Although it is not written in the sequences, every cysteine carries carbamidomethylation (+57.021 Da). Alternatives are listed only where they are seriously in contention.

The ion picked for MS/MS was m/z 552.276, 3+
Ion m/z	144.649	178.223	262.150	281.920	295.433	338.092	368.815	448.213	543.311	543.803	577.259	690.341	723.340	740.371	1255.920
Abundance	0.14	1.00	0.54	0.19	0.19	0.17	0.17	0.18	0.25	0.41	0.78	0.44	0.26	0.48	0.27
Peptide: HLETGGQK[+114.0429]IEADSR
Confidence in the match: strong, 90%
Could also be: none in contention
Explained intensity: 40% | Taxon: Homo sapiens | Observed mass: 1653.806 Da | Residues the ladder does not order: H1-Q7, A11-D12, S13-R14
Identified fragments: y2 (262.150) | y4 (448.213) | y5 (577.259) | y6 (690.341) | b7 (723.340)

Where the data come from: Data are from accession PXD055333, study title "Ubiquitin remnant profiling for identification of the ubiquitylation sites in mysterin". Material from Homo sapiens was analysed. Recorded for this sample: strain: HEK293T; material: cells; genotype: mysterin ATPase mutant (K2426A/K2775A) overexpression; extract: K-ε-GG ubiquitin remnant peptide enrichment. enzyme=trypsin. Fragment spectra were generated by HCD and measured on Orbitrap Fusion Lumos.